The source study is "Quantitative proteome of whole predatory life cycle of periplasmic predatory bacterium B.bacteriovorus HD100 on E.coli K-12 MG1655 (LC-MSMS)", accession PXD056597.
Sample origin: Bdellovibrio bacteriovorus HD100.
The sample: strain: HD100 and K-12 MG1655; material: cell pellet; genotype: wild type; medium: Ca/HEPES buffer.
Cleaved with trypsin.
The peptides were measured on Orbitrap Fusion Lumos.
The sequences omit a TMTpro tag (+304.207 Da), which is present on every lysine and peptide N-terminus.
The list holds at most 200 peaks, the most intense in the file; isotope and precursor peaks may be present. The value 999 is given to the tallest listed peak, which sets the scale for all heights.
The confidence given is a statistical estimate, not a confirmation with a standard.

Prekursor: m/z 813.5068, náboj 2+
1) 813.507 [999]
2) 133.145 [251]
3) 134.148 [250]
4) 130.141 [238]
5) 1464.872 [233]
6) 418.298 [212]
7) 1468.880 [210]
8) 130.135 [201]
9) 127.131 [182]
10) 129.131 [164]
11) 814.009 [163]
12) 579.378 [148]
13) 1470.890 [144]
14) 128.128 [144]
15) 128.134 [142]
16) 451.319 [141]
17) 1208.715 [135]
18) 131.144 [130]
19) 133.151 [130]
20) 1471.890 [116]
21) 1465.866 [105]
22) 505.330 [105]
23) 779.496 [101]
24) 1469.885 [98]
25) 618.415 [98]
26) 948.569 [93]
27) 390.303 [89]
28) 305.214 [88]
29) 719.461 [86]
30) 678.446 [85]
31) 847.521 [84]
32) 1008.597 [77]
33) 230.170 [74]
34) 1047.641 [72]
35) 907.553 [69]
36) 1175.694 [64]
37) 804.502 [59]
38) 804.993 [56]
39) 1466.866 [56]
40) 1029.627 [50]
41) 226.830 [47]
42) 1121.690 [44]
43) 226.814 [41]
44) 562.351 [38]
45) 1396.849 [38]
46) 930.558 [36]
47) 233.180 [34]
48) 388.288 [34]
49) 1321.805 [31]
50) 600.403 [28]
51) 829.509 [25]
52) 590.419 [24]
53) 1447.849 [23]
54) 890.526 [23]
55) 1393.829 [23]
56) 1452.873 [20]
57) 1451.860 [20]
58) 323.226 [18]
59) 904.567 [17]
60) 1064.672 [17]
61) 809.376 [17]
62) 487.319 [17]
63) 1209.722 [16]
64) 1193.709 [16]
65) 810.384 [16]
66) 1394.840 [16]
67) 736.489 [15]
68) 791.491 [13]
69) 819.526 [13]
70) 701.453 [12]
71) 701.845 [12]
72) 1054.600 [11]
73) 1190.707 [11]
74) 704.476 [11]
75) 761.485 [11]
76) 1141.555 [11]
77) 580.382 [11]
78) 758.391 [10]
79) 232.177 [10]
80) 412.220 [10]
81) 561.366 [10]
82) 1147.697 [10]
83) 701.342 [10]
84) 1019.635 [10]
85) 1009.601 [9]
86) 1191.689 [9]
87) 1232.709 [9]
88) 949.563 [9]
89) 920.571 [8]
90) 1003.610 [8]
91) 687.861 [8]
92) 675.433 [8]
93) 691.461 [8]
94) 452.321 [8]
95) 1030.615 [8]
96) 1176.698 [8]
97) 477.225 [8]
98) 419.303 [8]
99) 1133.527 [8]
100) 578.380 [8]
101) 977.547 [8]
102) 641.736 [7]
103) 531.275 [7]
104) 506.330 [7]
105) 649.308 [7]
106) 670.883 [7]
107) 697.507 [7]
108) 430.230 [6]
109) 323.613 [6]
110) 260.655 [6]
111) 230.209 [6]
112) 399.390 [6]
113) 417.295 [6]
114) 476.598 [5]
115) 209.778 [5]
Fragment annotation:
y1 +K 451.319
y2 +Q 579.378
y3 +V 678.446
y4 +T 779.496
y5 +Q 907.553
y6 +T 1008.597
y7 +L 1121.690
y8 +S 1208.715
b1 +I 418.298
b2 +S 505.330
b3 +L 618.415
b4 +T 719.461
b5 +Q 847.521
b6 +T 948.569
b7 +V 1047.641
b8 +Q 1175.694
y2-H2O 561.366
y2-NH3 562.351
y4-H2O 761.485
y5-NH3 890.526
y8-H2O 1190.707
y8-NH3 1191.689
b2-H2O 487.319
b3-H2O 600.403
b4-H2O 701.453
b5-H2O 829.509
b6-H2O 930.558
b7-H2O 1029.627
b7-NH3 1030.615
a1 390.303
a3 590.419
a5 819.526
a6 920.571
a7 1019.635
a8 1147.697
p-H2O 2+ 804.502
p-NH3 2+ 804.993
p 2+ 813.507
int(SLTQ) 430.230
cleaved tag 305.214
reporter 127.131
reporter 128.128
reporter 128.134
reporter 129.131
reporter 130.135
reporter 130.141
reporter 131.144
reporter 133.145
reporter 133.151
reporter 134.148
b1 isotope 419.303
y1 isotope 452.321
b2 isotope 506.330
y2 isotope 580.382
p 2+ isotope 814.009
y6 isotope 1009.601
b8 isotope 1176.698
y8 isotope 1209.722
Sequence: ISLTQTVQK, 99%
Modifications: only the fixed ones; Elemental formula: C60[13C]14H130N14[15N]4O21; Matched intensity: 75%